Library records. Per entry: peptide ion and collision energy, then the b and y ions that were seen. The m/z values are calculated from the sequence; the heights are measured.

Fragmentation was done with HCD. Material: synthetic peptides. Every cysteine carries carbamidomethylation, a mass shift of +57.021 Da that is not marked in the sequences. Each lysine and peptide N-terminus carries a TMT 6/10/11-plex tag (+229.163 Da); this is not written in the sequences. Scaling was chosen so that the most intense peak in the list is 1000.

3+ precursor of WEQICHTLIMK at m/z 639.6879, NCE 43
376.276 -> I=1000 y1
416.250 -> I=230 b1
507.316 -> I=690 y2
542.266 -> I=70 b6++
545.292 -> I=520 b2
592.790 -> I=80 b7++
620.400 -> I=390 y3
673.351 -> I=920 b3
733.484 -> I=200 y4
786.435 -> I=370 b4
834.532 -> I=120 y5
946.465 -> I=240 b5
971.591 -> I=20 y6

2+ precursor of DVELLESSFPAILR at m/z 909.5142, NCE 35
175.119 -> I=621 y1
288.203 -> I=105 y2
345.197 -> I=1000 b1
444.266 -> I=316 b2
472.324 -> I=21 y4
569.377 -> I=189 y5
573.308 -> I=653 b3
686.392 -> I=368 b4
716.445 -> I=63 y6
799.476 -> I=200 b5
803.477 -> I=53 y7
890.509 -> I=211 y8
928.519 -> I=158 b6
1015.551 -> I=53 b7
1019.552 -> I=126 y9
1102.583 -> I=53 b8
1132.636 -> I=116 y10
1245.720 -> I=95 y11
1249.651 -> I=42 b9
1374.763 -> I=74 y12
1417.741 -> I=21 b11
1473.831 -> I=74 y13
1643.909 -> I=21 b13

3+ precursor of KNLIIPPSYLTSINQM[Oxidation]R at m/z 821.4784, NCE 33
175.119 -> I=40 y1
351.239 -> I=40 b2++
407.781 -> I=400 b3++
464.323 -> I=1000 b4++
520.865 -> I=940 b5++
564.256 -> I=20 y4
569.392 -> I=50 b6++
587.428 -> I=20 b1
661.434 -> I=20 b8++
663.330 -> I=30 y11++
677.340 -> I=10 y5
701.471 -> I=20 b2
711.856 -> I=330 y12++
742.966 -> I=10 b9++
764.372 -> I=30 y6
799.508 -> I=10 b10++
814.555 -> I=90 b3
865.420 -> I=50 y7
927.639 -> I=240 b4
978.504 -> I=20 y8
1040.723 -> I=280 b5
1141.567 -> I=10 y9
1228.599 -> I=20 y10
1325.652 -> I=40 y11
1422.705 -> I=70 y12

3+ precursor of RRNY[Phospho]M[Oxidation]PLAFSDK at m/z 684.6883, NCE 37
271.690 -> I=80 b2++
328.711 -> I=100 b3++
376.276 -> I=1000 y1
386.271 -> I=80 b1
450.226 -> I=270 b4++
491.303 -> I=280 y2
503.792 -> I=60 y7++
523.744 -> I=230 b5++
542.372 -> I=30 b2
572.270 -> I=80 b6++
578.335 -> I=760 y3
628.812 -> I=160 b7++
664.331 -> I=140 b8++
725.403 -> I=610 y4
796.440 -> I=610 y5
838.895 -> I=80 b11++
899.445 -> I=70 b4
909.524 -> I=100 y6
1006.577 -> I=230 y7

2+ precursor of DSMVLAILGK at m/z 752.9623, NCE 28
345.197 -> I=340 b1
376.276 -> I=250 y1
432.229 -> I=160 b2
433.297 -> I=1000 y2
546.381 -> I=660 y3
563.270 -> I=310 b3
659.465 -> I=390 y4
662.338 -> I=560 b4
730.502 -> I=540 y5
775.422 -> I=470 b5
843.586 -> I=380 y6
846.459 -> I=500 b6
942.655 -> I=120 y7
959.543 -> I=310 b7
1072.627 -> I=240 b8
1129.649 -> I=40 b9
1160.727 -> I=80 y9